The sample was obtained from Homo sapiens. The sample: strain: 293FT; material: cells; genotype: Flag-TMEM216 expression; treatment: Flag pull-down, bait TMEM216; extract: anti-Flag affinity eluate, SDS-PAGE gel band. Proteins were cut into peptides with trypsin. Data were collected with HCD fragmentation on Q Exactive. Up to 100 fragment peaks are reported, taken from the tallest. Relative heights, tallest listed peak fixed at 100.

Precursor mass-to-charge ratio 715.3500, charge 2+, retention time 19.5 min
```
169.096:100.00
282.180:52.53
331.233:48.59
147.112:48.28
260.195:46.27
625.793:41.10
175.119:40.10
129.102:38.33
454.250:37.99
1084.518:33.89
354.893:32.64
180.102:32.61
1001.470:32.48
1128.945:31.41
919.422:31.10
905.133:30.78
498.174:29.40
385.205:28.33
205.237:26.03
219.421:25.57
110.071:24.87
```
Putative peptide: PAIM[Oxidation]TM[Oxidation]LADHAAR (0.90)
Modifications: oxidation on M4 and oxidation on M6 | Elemental formula: C59H100N18O19S2 | Calculated mass: 1428.6854 Da | Error: +0.1 ppm | Explained intensity: 40% | Bonds covered: 5 of 12 | Protein match: Exportin-1 (XPO1, O14980) | Position in protein: 2-14 | Order not shown by the fragments: P1-A2, T5-D9, H10-A12
Ion assignments: 110.071 [immonium H], 169.096 [b2], 175.119 [y1], 282.180 [b3], 454.250 [y4], 1001.470 [y9], 1084.518 [y10-CH4SO]